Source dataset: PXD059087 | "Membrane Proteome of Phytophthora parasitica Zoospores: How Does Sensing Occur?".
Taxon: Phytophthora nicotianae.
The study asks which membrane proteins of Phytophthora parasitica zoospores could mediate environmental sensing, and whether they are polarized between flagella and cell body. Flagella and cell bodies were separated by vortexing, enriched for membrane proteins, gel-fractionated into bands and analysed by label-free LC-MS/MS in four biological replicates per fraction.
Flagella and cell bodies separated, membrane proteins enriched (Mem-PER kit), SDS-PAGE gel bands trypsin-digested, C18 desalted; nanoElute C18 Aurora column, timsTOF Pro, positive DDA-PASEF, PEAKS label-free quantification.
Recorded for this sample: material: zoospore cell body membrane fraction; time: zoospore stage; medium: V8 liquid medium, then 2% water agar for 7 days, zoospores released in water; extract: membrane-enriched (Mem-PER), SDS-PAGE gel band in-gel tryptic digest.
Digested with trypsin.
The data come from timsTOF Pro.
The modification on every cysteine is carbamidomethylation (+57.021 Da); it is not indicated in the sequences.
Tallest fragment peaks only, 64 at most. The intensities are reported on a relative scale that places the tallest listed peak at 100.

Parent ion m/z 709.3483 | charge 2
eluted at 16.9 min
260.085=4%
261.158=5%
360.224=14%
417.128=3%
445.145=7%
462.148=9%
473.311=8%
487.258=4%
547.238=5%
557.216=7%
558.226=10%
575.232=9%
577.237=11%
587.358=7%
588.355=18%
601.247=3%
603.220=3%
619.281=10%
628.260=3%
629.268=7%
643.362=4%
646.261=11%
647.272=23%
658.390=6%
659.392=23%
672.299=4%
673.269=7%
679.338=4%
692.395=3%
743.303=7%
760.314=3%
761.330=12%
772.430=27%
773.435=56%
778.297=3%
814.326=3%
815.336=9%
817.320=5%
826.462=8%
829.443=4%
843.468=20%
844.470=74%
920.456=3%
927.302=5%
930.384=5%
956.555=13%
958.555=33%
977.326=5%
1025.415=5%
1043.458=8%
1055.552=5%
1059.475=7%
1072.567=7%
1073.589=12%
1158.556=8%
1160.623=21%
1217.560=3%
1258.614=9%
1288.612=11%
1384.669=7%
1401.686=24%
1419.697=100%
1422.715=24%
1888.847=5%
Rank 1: GSDSDLANANIVNK (confidence 99%)
Modified residues: none | Elemental formula: C57H96N18O24 | Monoisotopic mass: 1416.6845 Da | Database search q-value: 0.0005 | Observed mass: 1416.682 Da | Residues whose order the peaks leave open: G1-D3, S4-D5, N13-K14
Explained peaks: 772.430 is y7, 843.468 is y8, 360.224 is y3, 956.555 is y9, 646.261 is b7, 575.232 is b6, 462.148 is b5, 473.311 is y4, 557.216 is b6-H2O, 587.358 is y5, 658.390 is y6, 547.238 is a6, 261.158 is y2, 260.085 is b3, 628.260 is b7-H2O, 760.314 is b8, 814.326 is b9-NH3